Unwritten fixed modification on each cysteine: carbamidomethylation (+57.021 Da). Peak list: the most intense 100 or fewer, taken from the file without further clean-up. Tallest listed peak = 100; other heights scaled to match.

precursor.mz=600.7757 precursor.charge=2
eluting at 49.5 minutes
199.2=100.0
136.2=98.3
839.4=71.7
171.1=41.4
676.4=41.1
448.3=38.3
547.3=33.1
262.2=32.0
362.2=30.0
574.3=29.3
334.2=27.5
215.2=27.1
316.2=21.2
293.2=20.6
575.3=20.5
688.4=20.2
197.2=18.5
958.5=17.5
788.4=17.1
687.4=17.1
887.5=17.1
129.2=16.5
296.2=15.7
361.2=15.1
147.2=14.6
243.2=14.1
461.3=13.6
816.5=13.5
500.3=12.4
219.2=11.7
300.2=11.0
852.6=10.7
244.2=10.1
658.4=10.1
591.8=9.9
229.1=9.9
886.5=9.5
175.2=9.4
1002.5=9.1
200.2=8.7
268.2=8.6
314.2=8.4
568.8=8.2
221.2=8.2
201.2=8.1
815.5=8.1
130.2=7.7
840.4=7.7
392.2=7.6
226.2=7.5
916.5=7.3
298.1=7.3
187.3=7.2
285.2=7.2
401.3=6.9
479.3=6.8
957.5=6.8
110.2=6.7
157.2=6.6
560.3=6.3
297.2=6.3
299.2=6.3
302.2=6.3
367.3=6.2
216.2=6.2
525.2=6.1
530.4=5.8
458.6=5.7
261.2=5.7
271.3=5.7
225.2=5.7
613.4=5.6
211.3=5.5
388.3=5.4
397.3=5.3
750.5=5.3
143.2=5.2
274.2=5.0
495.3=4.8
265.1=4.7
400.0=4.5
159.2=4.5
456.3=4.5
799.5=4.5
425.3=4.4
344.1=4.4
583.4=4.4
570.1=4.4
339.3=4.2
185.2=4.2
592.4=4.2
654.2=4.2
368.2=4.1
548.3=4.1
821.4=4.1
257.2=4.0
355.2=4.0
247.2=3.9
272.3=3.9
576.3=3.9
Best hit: [Delta:H(2)C(2)]-DGYYEVSVDK
Conf.: 0.85
Lower-ranked matches: none of these [0.15]
Modified residues: an acetaldehyde adduct on the N-terminus | Mass error: +1.8 ppm | Measured neutral mass: 1199.537 Da | Order not shown by the fragments: D1-G2
Marked peaks: 129.2: y1-H2O, 136.2: imm Y, 147.2: y1, 171.1: a2, 199.2: b2, 262.2: y2, 334.2: a3, 361.2: y3, 362.2: b3, 448.3: y4, 525.2: b4, 547.3: y5, 548.3: y5 13C, 591.8: p-H2O²⁺, 654.2: b5, 658.4: y6-H2O, 676.4: y6, 821.4: y7-H2O, 839.4: y7, 840.4: b7, 1002.5: y8

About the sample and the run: Sample species: Salmonella phage SPN3US. Experimental condition: material: cells; medium: M9CA medium with glucose. Digest: trypsin. Spectrometer: Orbitrap Fusion Lumos. MS2 resolution: low (0.5 m/z tolerance).